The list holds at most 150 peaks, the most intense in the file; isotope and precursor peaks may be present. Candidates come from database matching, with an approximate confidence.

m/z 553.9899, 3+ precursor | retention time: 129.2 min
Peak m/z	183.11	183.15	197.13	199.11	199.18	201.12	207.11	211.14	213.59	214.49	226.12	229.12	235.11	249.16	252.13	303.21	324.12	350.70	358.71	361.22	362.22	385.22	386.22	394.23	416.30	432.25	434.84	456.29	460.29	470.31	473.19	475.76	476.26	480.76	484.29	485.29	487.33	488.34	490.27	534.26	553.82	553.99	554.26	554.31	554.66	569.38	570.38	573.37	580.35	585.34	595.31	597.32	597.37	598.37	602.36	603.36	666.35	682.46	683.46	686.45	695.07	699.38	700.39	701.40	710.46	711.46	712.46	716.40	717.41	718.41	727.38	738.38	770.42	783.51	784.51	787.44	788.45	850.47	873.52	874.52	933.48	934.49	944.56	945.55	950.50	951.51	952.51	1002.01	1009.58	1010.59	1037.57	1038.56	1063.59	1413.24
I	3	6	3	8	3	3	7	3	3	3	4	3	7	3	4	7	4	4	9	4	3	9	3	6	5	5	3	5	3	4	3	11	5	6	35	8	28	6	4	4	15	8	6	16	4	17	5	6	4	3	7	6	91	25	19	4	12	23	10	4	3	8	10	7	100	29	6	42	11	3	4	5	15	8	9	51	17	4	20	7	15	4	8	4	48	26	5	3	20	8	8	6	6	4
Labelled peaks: internal VE-28 201.12, internal YA-28 207.11, internal VE 229.12, internal YA 235.11, y2 303.21, y6(2+) 358.71, b3 385.22, b3 iso1 386.22, y7(2+) 394.23, y3 416.30, a4 456.29, y4-17 470.31, y8(2+) 475.76, y8(2+) iso1 476.26, b4 484.29, b4 iso1 485.29, y4 487.33, y4 iso1 488.34, parent(3+) 553.99, a5 569.38, a5 iso1 570.38, b5-17 580.35, y5-17 585.34, b5 597.37, b5 iso1 598.37, y5 602.36, y5 iso1 603.36, a6 682.46, a6 iso1 683.46, y6-17 699.38, b6 710.46, b6 iso1 711.46, b6 iso2 712.46, y6 716.40, y6 iso1 717.41, y6 iso2 718.41, y7-17 770.42, y7 787.44, y7 iso1 788.45, b7 873.52, b7 iso1 874.52, y8-17 933.48, y8-17 iso1 934.49, b8 944.56, b8 iso1 945.55, y8 950.50, y8 iso1 951.51, y8 iso2 952.51, y9 1063.59
First choice: RVEVLIYANDALKR
Confidence in the match: high, 99%
Modified residues: none; Calculated mass: 1658.9468 Da; Precursor error: +0.7 ppm; Bond coverage: 10 of 13; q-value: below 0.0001; Organism: Chlorobaculum tepidum; Observed mass: 1658.948 Da; Stretches of unproven order: R1-E3, K13-R14

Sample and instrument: The sample was taken from Chlorobaculum tepidum TLS. Protein digestion was performed with trypsin. The fragmentation method was HCD.